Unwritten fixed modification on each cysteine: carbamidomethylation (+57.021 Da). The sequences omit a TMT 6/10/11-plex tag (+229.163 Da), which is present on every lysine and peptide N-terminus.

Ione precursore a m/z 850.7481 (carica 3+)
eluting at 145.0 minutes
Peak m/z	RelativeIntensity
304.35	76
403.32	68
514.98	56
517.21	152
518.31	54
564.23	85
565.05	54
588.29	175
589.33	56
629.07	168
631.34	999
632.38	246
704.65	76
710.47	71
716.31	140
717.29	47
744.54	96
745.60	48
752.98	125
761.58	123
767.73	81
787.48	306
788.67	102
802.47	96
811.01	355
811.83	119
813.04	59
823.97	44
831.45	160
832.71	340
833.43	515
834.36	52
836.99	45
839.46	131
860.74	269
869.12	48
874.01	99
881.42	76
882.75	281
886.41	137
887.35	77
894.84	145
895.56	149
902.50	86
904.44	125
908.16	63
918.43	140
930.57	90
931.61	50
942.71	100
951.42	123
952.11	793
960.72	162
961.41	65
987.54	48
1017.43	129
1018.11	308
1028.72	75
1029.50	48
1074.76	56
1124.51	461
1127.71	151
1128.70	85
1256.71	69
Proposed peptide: FDNFQFVEYNMVAQANVER
Match probability: 90%
PTMs: only the fixed ones | Chemical formula: C112[13C]4H169N28[15N]O34S | Monoisotopic mass: 2549.2212 Da | Mass error: +0.5 ppm | Share of listed intensity explained: 33% | Bond coverage: 12 of 18 | Organism: Paratrimastix pyriformis
Annotated peaks:
* 1124.51 = b17^2
* 832.71 = b11^2
* 787.48 = y7
* 882.75 = b12^2
* 588.29 = y5
* 517.21 = y4
* 716.31 = y6
* 918.43 = b13^2
* 886.41 = y8
* 1017.43 = y9
* 752.98 = y13-H2O^2
* 788.67 = y7 iso1
* 564.23 = b7^2
* 767.73 = b10^2
* 887.35 = y8 iso1
* 881.42 = b5
* 710.47 = b9^2
* 1256.71 = b8
* 403.32 = y3
* 589.33 = y5 iso1
* 518.31 = y4 iso1
* 717.29 = y6 iso1
* 823.97 = b11-H2O^2

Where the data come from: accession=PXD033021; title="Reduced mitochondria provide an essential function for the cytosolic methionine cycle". Derived from Paratrimastix pyriformis. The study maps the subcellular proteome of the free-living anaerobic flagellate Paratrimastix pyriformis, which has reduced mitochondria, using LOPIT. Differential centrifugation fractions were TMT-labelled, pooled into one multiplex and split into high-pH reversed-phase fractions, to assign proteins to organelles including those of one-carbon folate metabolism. Sample details: material: cells; tmt channels: differential centrifugation subcellular fractions (LOPIT). The digestion used trypsin. Acquired on Orbitrap Fusion with CID. Fragment masses are of low resolution, good to about 0.5 m/z.